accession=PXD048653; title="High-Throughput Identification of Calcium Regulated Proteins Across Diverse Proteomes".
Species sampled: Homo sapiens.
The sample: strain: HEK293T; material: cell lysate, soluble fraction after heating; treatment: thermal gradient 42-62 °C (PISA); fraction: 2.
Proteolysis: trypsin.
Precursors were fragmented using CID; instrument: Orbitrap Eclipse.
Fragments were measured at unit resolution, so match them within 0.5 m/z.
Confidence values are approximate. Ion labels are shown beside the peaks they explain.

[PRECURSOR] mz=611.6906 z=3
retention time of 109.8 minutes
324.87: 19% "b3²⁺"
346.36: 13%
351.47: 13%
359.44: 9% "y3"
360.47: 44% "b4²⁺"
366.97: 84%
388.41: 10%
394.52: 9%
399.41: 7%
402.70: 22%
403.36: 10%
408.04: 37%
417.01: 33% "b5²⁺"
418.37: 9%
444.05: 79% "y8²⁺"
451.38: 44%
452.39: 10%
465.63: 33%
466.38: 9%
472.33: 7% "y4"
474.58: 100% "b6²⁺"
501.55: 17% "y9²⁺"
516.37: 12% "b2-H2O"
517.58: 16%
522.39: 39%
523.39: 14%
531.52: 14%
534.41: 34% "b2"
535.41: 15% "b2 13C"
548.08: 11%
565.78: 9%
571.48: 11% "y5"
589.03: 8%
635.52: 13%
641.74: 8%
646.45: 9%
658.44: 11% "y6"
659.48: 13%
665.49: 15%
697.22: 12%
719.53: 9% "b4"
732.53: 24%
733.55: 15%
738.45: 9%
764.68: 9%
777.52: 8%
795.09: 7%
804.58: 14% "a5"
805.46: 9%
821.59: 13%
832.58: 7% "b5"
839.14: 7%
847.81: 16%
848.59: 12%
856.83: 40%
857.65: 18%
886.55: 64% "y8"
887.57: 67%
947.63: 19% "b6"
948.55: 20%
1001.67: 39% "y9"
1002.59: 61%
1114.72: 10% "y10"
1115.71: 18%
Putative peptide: TK[TMTpro]NALDPMSVLLAR
Posterior probability: 99%
PTMs: a TMTpro tag on K2 | Elemental formula: C74[13C]7H142N20[15N]2O23S | Monoisotopic mass: 1832.0514 Da | Precursor error: -0.8 ppm | Matched intensity: 40% | Precursor neutral mass: 1832.050 Da